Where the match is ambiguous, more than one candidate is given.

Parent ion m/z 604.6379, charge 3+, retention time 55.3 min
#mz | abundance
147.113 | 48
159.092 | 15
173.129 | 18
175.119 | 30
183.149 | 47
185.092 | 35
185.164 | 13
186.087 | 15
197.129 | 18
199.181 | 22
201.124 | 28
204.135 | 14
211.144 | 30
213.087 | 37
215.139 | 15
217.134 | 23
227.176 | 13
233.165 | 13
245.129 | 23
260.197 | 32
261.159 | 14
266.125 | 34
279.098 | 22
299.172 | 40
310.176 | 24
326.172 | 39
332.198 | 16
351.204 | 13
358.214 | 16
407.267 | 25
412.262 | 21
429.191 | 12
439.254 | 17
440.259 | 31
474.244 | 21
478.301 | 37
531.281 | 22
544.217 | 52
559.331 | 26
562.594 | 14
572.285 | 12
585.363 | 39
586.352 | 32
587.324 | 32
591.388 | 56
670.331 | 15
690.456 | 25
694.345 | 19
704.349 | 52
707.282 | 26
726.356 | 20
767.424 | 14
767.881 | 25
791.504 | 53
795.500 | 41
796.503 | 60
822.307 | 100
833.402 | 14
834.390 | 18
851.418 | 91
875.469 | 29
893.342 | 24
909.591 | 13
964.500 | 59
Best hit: HQYDYDAQTVIAFLK (prob. 0.99)
Formula: C84H122N20O25
Monoisotopic mass: 1810.8890 Da
Precursor mass error: +1.6 ppm
Share of listed intensity explained: 31%
Cleavages seen: 13 of 14
Order not fixed by the main ion series: H1-Q2
Assigned peaks:
ion	m/z
y1	147.113
y3^2	204.135
y2	260.197
b2	266.125
int. IAF	332.198
y3	407.267
b3	429.191
y4	478.301
b4	544.217
y5	591.388
y6	690.456
b5	707.282
y7	791.504
b6	822.307
b14^2	833.402
b7	893.342
Probable second peptide in the scan: FPLFGGWQTR (2+), giving y1 175.119, b2 245.129, b3 358.214, y6 704.349, y7 851.418, y8 964.500

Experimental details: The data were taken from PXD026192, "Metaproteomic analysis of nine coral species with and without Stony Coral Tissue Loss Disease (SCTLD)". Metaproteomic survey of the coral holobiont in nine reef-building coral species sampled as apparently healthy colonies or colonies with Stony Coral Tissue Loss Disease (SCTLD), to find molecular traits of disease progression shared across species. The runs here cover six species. Recorded for this sample: organism: Meandrina meandrites; material: coral nubbin (tissue with skeleton). Protease used: trypsin. Acquisition was done on Orbitrap Fusion Lumos.